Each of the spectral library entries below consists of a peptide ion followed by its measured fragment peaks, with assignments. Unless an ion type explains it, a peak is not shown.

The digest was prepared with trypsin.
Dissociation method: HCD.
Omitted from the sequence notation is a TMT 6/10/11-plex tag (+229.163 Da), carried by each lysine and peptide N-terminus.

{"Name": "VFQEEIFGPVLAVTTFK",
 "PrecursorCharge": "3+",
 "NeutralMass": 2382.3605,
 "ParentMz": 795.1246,
 "data": [[120.081,379,"imm. F"],[155.082,180,"internal-GP"],[169.133,564,"internal-PV-CO"],[185.129,71,"internal-LA"],[197.129,150,"internal-PV"],[230.171,454,"whole tag"],[254.151,152,"internal-GPV"],[310.213,152,"internal-PVL"],[376.276,719,"y1+"],[401.220,65,"internal-FGPV"],[476.311,71,"b2+"],[523.345,736,"y2+"],[604.371,114,"b3+"],[624.392,532,"y3+"],[725.441,999,"y4+"],[733.404,141,"b4+"],[824.509,432,"y5+"],[862.451,681,"b5+"],[895.545,436,"y6+"],[947.545,110,"a6+"],[957.533,93,"b6-H2O+"],[975.538,789,"b6+"],[1122.606,749,"b7+"],[1179.629,927,"b8+"],[1375.756,122,"b10+"]]}
Match confidence: probable, 90%

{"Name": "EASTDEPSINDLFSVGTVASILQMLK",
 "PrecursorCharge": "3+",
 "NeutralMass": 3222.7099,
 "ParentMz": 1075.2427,
 "data": [[120.080,62,"imm. F"],[201.122,35,"internal-SI"],[230.076,56,"internal-ND"],[230.170,115,"whole tag"],[242.150,35,"internal-LQ"],[343.159,124,"internal-IND"],[359.213,40,"b1+"],[376.275,561,"y1+"],[412.216,36,"internal-PSIN"],[430.250,44,"b2+"],[489.359,345,"y2+"],[517.281,44,"b3+"],[527.245,314,"internal-PSIND"],[618.328,67,"b4+"],[620.398,301,"y3+"],[640.327,60,"internal-PSINDL"],[730.447,29,"y4-H2O+"],[731.433,70,"y4-NH3+"],[733.354,270,"b5+"],[748.456,294,"y4+"],[834.404,41,"a6+"],[861.541,463,"y5+"],[862.397,999,"b6+"],[974.624,125,"y6+"],[1028.475,146,"b8-H2O+"],[1046.484,188,"b8+"],[1061.658,271,"y7+"],[1131.574,57,"a9+"],[1132.697,431,"y8+"],[1141.553,65,"b9-H2O+"],[1159.567,258,"b9+"],[1231.763,107,"y9+"],[1273.613,78,"b10+"],[1332.809,47,"y10+"],[1388.637,132,"b11+"],[1389.843,169,"y11+"],[1501.718,91,"b12+"]]}
Match confidence: probable, 90%